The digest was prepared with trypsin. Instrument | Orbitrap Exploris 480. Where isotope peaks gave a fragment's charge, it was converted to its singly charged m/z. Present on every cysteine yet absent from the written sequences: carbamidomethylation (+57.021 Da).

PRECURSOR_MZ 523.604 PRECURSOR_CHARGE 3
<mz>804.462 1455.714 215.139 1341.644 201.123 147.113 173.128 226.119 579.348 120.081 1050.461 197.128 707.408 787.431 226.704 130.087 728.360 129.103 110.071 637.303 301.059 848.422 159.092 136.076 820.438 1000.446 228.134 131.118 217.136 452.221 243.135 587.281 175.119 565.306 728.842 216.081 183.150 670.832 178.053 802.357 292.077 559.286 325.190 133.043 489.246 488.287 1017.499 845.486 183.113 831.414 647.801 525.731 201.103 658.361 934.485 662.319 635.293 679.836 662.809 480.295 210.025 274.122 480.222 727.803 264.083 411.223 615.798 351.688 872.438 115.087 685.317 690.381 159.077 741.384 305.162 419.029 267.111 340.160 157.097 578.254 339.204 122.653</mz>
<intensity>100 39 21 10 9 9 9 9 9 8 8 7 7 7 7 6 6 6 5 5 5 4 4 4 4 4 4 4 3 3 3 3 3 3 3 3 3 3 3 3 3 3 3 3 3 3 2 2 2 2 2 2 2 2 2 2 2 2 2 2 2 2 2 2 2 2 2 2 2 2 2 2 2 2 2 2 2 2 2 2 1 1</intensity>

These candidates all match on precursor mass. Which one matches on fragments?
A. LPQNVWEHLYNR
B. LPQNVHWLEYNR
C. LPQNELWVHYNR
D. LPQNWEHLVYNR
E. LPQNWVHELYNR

Final answer: A, LPQNVWEHLYNR. Number of matched b and y ions: 12 for A, 9 for B, 8 for C, 8 for D and 10 for E.

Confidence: 0.99
Marked peaks: 175.119: y1 +R | 452.221: y3 +YN | 565.306: y4 +L | 351.688: y5²⁺ +H | 831.414: y6 +E | 1017.499: y7 +W | 615.798: y9²⁺ +NV | 679.836: y10²⁺ +Q | 1455.714: y11 +P | 728.360: y11²⁺ | 339.204: b3 +LPQ | 559.286: b9²⁺ | 1000.446: y7-NH3 | 1341.644: y10-NH3 | 670.832: y10-H2O²⁺ | 183.150: a2 | 340.160: internal PQN | 110.071: imm H | 136.076: imm Y | 159.092: imm W